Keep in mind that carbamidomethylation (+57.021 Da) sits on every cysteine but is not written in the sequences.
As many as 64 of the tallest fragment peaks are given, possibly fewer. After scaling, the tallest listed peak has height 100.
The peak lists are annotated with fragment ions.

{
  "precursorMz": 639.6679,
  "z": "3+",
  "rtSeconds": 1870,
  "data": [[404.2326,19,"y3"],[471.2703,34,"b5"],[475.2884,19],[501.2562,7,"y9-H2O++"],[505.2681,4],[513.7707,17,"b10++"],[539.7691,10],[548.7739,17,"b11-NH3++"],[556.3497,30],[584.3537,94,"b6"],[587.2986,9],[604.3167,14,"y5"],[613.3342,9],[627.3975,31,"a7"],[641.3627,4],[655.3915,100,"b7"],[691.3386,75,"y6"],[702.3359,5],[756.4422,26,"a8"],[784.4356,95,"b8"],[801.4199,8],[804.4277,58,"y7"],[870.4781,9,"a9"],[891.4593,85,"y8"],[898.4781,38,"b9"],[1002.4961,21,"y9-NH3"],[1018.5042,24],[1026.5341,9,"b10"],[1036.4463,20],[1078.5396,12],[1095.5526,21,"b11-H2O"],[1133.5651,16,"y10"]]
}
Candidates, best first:
1. RVSAGLAENQSLSEAWAK	99%
Modified residues: none; Matched intensity: 84%; Bond coverage: 10 of 17; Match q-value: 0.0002; Source protein: Photosystem II CP47 reaction center protein (psbB, P56777); Residues: 287-304; Taxon: Arabidopsis thaliana; Stretches of unproven order: R1-G5, E14-A15, W16-K18

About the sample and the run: Sample species: Arabidopsis thaliana. The enzyme used for digestion was trypsin. The data come from Q Exactive.